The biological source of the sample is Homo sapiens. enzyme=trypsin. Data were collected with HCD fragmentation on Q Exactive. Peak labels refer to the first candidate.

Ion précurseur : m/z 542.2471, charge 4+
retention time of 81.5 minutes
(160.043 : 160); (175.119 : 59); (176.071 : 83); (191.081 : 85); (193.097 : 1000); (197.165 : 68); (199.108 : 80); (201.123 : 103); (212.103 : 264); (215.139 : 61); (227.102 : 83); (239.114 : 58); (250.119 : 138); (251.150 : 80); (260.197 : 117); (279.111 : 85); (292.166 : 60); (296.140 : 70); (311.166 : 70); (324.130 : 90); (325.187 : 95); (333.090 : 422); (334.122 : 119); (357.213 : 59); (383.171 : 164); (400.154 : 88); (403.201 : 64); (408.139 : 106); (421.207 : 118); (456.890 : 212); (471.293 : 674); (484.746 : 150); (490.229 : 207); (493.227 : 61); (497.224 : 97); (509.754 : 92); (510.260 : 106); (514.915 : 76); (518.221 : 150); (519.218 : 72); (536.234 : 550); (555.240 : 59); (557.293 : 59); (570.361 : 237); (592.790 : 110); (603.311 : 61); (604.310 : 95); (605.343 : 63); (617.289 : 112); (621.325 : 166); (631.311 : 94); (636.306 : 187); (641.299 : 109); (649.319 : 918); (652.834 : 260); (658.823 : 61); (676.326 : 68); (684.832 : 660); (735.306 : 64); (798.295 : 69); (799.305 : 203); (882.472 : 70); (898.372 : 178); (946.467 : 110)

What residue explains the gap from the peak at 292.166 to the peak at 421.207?
The observed gap, 129.041, agrees with the residue mass of glutamate (E), 129.043.

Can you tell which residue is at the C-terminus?
Lysine (K).

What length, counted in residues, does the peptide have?
The peptide is 18 residues long.

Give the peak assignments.
260.20  y2+
471.29  y4+
570.36  y5+
946.47  y8+
592.79  y10++
636.31  y11++
684.83  y12++
456.89  y12+++
292.17  b2+
421.21  b3+
536.23  b4+
649.32  b5+
357.21  y3-NH3+
882.47  y8-CH4SO+
604.31  y11-CH4SO++
652.83  y12-CH4SO++
676.33  y12-NH3++
403.20  b3-H2O+
518.22  b4-H2O+
631.31  b5-H2O+
621.33  a5+
212.10  internal PN
239.11  internal TH
325.19  internal PNI
408.14  internal YED

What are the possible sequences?
  KYEDIC[Methylthio]PSTHNM[Oxidation]DVPNIK: secure

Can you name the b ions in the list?
b2, b3, b4 and b5.